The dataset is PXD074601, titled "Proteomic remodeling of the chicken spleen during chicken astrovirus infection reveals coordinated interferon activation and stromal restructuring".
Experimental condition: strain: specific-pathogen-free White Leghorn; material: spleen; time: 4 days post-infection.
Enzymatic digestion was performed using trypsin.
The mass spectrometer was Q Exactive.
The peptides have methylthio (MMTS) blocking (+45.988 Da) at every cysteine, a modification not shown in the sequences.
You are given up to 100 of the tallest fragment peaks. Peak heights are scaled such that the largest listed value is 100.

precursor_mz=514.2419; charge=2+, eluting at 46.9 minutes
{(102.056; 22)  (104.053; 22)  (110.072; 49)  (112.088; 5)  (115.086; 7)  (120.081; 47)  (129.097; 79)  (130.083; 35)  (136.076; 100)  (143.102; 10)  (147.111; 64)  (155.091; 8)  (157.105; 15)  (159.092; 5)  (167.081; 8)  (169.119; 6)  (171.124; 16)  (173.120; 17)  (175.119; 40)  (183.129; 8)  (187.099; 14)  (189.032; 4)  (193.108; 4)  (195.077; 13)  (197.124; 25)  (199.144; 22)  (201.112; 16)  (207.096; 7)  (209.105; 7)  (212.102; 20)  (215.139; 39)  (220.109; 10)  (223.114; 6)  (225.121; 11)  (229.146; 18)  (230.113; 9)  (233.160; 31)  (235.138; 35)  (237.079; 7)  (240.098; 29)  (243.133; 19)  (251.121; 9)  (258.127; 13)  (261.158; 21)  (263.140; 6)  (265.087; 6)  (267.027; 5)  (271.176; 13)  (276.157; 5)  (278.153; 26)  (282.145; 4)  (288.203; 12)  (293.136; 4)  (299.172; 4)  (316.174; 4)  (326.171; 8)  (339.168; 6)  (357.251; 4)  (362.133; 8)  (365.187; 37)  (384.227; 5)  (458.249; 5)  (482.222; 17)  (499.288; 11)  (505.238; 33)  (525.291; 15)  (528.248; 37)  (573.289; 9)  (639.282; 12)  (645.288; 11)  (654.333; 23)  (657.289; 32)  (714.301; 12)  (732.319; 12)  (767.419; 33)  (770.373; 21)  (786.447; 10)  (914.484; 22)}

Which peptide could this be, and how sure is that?
QELEYSMK
How sure: 0.99

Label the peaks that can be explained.
imm(E) (102.056), imm(M) (104.053), imm(Y) (136.076), y1 (147.111), a2 (230.113), b2-H2O (240.098), y2 (278.153), y3 (365.187), b4-H2O (482.222), precursor-H2O^2+ (505.238), y4 (528.248), y5-H2O (639.282), b5-H2O (645.288), y5 (657.289), b6-H2O (732.319), y6 (770.373)

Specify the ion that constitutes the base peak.
The ion imm(Y) accounts for m/z 136.076: the immonium ion of tyrosine.

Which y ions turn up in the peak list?
y1, y2, y3, y4, y5 and y6.